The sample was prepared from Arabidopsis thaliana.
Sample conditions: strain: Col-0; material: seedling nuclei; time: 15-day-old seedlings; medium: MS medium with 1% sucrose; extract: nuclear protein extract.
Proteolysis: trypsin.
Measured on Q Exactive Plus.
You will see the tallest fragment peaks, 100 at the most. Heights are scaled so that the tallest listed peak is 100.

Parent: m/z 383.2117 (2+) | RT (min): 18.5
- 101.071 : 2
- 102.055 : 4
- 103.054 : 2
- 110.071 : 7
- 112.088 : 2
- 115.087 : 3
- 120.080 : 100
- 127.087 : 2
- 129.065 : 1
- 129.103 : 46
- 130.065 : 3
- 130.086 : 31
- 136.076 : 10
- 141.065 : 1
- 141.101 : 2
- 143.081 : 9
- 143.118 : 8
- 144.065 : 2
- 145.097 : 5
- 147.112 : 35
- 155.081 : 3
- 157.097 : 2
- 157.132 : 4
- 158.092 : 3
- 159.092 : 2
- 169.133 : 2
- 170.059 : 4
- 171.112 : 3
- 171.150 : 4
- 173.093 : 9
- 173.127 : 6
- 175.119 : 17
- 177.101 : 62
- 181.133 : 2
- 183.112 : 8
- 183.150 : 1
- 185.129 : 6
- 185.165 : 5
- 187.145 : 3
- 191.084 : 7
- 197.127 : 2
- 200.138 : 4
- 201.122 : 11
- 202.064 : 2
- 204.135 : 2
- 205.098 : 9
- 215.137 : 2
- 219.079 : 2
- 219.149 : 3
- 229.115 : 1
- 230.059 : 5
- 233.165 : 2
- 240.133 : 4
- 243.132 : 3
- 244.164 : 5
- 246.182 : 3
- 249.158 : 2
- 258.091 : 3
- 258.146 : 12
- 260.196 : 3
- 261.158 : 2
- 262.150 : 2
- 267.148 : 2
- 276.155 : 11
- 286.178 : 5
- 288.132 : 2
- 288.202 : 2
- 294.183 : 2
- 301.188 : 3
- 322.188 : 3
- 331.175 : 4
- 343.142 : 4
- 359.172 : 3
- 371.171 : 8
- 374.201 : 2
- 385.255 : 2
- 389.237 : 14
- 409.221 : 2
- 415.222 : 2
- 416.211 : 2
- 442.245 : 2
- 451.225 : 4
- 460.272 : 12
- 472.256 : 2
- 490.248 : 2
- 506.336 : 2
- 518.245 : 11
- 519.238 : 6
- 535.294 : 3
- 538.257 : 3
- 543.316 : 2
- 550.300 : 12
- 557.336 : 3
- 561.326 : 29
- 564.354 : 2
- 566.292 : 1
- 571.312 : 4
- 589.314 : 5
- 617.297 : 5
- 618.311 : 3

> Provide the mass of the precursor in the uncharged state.
The expression (m/z − 1.00728) × 2 evaluates to 764.409 Da.

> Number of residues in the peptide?
7 residues long.

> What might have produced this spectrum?
GFTALEK
P(correct): 95%
Not ruled out: none

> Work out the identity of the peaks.
- 147.112: y_1
- 276.155: y_2
- 389.237: y_3
- 460.272: y_4
- 561.326: y_5
- 205.098: b_2
- 129.103: y_1-H2O
- 130.086: y_1-NH3
- 258.146: y_2-H2O
- 543.316: y_5-H2O
- 288.132: b_3-H2O
- 359.172: b_4-H2O
- 472.256: b_5-H2O
- 177.101: a_2
- 374.201: precursor-H2O²⁺
- 145.097: int TA-CO
- 155.081: int TA-H2O
- 157.132: int AL-CO
- 173.093: int TA
- 185.129: int AL
- 215.137: int LE-CO
- 243.132: int LE
- 286.178: int TAL
- 102.055: immonium E
- 120.080: immonium F

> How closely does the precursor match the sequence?
Theory gives m/z 383.2107; the error is then +2.6 ppm.

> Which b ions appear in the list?
b2.

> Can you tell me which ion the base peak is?
Ion: immonium F. m/z: 120.080. Corresponds to the immonium ion of phenylalanine.

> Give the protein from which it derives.
Glutathione S-transferase Z1 (GSTZ1, Q9ZVQ3), residues 143 to 149 (other genes whose proteins hold it: 6).